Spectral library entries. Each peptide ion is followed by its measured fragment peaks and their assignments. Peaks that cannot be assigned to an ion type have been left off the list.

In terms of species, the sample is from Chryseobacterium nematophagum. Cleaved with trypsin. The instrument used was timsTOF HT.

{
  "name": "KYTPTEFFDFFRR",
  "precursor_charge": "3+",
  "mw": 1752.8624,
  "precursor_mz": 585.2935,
  "moz": [265.118, 274.157, 275.138, 375.204, 393.213, 574.292, 582.285, 608.331, 625.357, 632.807, 672.330, 720.350, 722.855, 723.351, 723.362, 737.316, 804.884, 870.424, 887.448, 1017.487, 1034.520, 1146.547, 1264.609, 1361.662, 1462.713, 1607.779, 1625.780, 1753.878],
  "RelativeIntensity": [1, 2, 2, 1, 5, 2, 4, 3, 16, 4, 6, 1, 4, 7, 6, 2, 6, 3, 2, 3, 7, 1, 8, 4, 89, 6, 100, 49],
  "assignment": ["int YT", "b2-H2O", "b2-NH3", "b3-H2O", "b3", "b5-NH3", "y8++", "y4-NH3", "y4", "y9++", "y10-H2O++", "b6", "y11-H2O++", "y11-NH3++", "y5-NH3", "int PTEFFD", "y12-NH3++", "y6-NH3", "y6", "y7-NH3", "y7", "y8-NH3", "y9", "y10", "y11", "y12-H2O", "y12", "prec"]
}
Confidence in the match: 99%

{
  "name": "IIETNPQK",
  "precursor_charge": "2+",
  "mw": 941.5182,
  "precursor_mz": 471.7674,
  "moz": [226.121, 275.167, 355.195, 372.225, 469.240, 486.269, 570.284, 587.315, 698.349, 699.333, 716.358, 811.426, 829.440],
  "RelativeIntensity": [2, 1, 1, 17, 1, 2, 3, 14, 15, 5, 100, 2, 30],
  "assignment": ["int PQ", "y2", "y3-NH3", "y3", "y4-NH3", "y4", "y5-NH3", "y5", "y6-H2O", "y6-NH3", "y6", "y7-H2O", "y7"]
}
Confidence in the match: 99%

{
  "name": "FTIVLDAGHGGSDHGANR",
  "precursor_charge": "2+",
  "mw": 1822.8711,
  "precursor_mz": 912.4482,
  "moz": [362.207, 461.277, 554.278, 689.379, 813.362, 870.382, 1007.437, 1064.459, 1135.491, 1250.529, 1270.608, 1363.611, 1462.693, 1823.886],
  "RelativeIntensity": [3, 2, 3, 1, 3, 4, 4, 4, 3, 2, 2, 7, 3, 100],
  "assignment": ["b3", "b4", "y5", "b6", "y8", "y9", "y10", "y11", "y12", "y13", "b13", "y14", "y15", "prec"]
}
Confidence in the match: 99%